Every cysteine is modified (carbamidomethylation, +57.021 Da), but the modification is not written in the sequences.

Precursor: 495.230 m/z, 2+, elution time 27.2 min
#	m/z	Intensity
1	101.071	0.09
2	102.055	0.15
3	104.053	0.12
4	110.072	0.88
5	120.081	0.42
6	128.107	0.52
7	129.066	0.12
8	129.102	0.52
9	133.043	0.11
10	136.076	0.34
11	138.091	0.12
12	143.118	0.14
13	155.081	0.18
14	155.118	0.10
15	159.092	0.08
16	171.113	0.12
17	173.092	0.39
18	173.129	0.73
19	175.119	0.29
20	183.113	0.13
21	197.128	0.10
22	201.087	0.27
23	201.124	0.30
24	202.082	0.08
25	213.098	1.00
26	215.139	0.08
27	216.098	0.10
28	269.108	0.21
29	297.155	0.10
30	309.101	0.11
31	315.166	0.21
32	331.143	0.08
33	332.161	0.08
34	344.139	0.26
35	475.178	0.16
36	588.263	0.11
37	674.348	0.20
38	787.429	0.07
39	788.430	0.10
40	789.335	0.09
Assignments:
- y2, 213.10
- immonium H, 110.07
- a2, 173.13
- b2, 201.12
- y3, 344.14
- internal-MH, 269.11
- b3, 315.17
- y4, 475.18
- b2-H2O, 183.11
- immonium M, 104.05
- y5, 588.26
- internal-TN, 216.10
- b3-H2O, 297.16
- y7, 789.34
- internal-SLM, 332.16
- internal-NS, 202.08
Shortlist:
* VTNSLMMHG, probability 99%
PTMs: none
Explained intensity: 49%
Bond coverage: 6 of 8
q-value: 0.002
Residues whose order the peaks leave open: V1-T2, H8-G9

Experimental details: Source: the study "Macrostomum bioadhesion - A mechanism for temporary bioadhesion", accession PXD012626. This sample is of Macrostomum lignano origin. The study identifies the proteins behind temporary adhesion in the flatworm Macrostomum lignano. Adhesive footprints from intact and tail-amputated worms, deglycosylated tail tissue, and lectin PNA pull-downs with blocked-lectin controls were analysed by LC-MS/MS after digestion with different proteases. Conditions of this sample: strain: DV1. Digestion was done with trypsin. These are HCD spectra acquired on Q Exactive.